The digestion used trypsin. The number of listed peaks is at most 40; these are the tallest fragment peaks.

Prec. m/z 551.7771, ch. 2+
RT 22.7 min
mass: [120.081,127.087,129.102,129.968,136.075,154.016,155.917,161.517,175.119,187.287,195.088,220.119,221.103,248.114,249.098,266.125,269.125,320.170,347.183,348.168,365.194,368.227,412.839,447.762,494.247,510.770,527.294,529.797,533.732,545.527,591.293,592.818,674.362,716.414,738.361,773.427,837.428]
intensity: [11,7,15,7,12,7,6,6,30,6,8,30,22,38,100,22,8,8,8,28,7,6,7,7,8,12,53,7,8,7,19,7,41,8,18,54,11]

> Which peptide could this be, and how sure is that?
#1 QHVFPATM(ox)R, 0.99

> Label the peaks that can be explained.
{"imm F": 120.081, "y1": 175.119, "b2-H2O": 248.114, "b2-NH3": 249.098, "b2": 266.125, "b3-H2O": 347.183, "b3-NH3": 348.168, "b3": 365.194, "y5-CH4SO": 527.294, "y5": 591.293, "y6-CH4SO": 674.362, "y6": 738.361, "y7-CH4SO": 773.427, "y7": 837.428}